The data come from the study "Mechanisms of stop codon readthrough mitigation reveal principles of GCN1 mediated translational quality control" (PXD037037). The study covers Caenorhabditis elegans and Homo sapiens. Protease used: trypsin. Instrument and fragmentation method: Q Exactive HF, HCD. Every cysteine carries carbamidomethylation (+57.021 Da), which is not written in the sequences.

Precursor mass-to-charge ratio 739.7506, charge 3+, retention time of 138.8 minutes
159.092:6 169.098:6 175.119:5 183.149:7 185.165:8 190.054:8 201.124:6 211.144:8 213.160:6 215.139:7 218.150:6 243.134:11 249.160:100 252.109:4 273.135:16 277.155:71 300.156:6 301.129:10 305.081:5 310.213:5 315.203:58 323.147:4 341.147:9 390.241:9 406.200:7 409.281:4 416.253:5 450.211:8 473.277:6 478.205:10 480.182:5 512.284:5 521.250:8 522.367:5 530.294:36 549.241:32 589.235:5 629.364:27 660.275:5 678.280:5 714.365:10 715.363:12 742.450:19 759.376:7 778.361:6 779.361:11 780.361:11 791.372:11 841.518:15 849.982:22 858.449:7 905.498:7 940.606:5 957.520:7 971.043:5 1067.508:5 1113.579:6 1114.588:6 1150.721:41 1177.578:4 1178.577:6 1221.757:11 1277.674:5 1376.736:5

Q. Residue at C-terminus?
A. It is lysine (K).

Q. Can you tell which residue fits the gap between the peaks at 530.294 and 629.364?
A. Spacing 99.070 -> valine (V), residue mass 99.068.

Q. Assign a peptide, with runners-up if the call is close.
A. {"IYLEPENHAPLVVLVGGTPAK": "almost certain, 99%"}

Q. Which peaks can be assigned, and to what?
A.
ion	m/z
int(AP)	169.098
int(PL-CO)	183.149
int(LV-CO)	185.165
y2-NH3	201.124
int(PL)	211.144
int(LV)	213.160
int(LE-CO)	215.139
y2	218.150
int(LE)	243.134
a2	249.160
int(NH)	252.109
b2	277.155
int(PLV)	310.213
y3	315.203
int(NHA)	323.147
int(PEN)	341.147
b3	390.241
int(YLE)	406.200
int(PLVV)	409.281
y4	416.253
y5	473.277
int(PENH)	478.205
y6-H2O	512.284
int(PLVVL)	522.367
y6	530.294
int(PENHA)	549.241
y7	629.364
y8	742.450
y9	841.518
y17²⁺	849.982
y18-H2O²⁺	905.498
y19²⁺	971.043
b9	1067.508
y12	1150.721
y13	1221.757
b11	1277.674
b12	1376.736

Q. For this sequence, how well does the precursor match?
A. Referenced to the computed m/z of 739.7474, the error is +4.3 ppm.

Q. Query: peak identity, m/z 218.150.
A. Ion y2 is the peak at m/z 218.150: the last 2 residues (AK), charge 1+.

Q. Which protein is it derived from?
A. Torsin-1B (CELE_T09B4.2, O02163, Caenorhabditis elegans), residues 145 to 165.

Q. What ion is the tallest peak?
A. The annotation at m/z 249.160 is a2, which stands for the first 2 residues (IY), charge 1+, minus CO.